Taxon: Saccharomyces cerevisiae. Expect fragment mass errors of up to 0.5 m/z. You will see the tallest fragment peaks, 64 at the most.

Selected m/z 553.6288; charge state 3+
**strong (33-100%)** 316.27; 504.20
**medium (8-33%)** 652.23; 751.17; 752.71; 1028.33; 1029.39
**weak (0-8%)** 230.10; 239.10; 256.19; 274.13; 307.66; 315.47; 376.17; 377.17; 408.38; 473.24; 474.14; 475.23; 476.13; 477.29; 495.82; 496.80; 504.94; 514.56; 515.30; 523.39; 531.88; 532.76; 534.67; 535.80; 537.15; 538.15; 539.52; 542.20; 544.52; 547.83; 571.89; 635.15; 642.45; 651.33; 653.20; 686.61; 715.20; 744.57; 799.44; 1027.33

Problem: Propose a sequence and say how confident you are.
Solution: [TMT6plex]-C[Carbamidomethyl]FDFNDVRK[TMT6plex]
Assignment confidence: 99%

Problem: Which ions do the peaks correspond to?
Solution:
376.17 → y1
316.27 → y3^2
504.20 → y6^2
652.23 → b3
1028.33 → b6
547.83 → parent-18^3
377.17 → y1 isotope
653.20 → b3 isotope
1029.39 → b6 isotope

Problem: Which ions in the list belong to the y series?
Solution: y1, y3 and y6.

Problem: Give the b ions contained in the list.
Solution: b3 and b6.